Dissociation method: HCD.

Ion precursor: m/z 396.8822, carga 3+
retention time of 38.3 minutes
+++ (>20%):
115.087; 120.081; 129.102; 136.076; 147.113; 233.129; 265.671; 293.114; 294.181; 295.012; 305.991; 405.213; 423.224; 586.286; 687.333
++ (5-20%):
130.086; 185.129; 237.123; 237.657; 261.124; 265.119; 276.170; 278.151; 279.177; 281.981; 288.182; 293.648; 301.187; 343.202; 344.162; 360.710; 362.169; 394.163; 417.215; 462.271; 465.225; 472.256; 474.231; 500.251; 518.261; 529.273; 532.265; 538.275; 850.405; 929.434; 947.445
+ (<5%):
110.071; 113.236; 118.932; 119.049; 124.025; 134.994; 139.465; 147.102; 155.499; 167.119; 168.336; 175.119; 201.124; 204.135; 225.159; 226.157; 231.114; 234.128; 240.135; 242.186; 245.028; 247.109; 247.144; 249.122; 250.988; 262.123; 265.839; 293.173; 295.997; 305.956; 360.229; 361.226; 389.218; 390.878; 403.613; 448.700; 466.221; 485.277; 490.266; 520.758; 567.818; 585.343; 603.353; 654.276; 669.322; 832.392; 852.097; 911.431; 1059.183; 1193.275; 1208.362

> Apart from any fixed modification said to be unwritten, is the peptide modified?
None.

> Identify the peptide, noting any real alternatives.
LKPYTYEFK
How sure: 99%

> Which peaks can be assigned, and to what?
120.081 imm(F); 129.102 y1-H2O; 130.086 y1-NH3; 136.076 imm(Y); 147.113 y1; 225.159 b2-NH3; 226.157 int KP; 233.129 int PY-CO; 237.123 int YT-CO; 242.186 b2; 247.109 int YT-H2O; 261.124 int PY; 265.119 int YT; 276.170 y2-H2O; 293.114 int YE; 293.173 b5-H2O^2+; 293.648 y4^2+; 294.181 y2; 344.162 int PYT-H2O; 362.169 int PYT; 389.218 int KPY; 390.878 parent-H2O^3+; 394.163 int TYE; 405.213 y3-H2O; 423.224 y3; 465.225 y7-H2O^2+; 474.231 y7^2+; 485.277 b4-NH3; 490.266 int KPYT; 529.273 y8-H2O^2+; 538.275 y8^2+; 585.343 b5-H2O; 586.286 y4; 603.353 b5; 654.276 int PYTYE; 669.322 y5-H2O; 687.333 y5; 832.392 y6-H2O; 850.405 y6; 929.434 y7-H2O; 947.445 y7

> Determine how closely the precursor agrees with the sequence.
The deviation from the calculated m/z of 396.8815 is +1.8 ppm.

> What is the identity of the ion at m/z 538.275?
The signal at m/z 538.275 is annotated y8^2+: the last 8 residues (KPYTYEFK), charge 2+.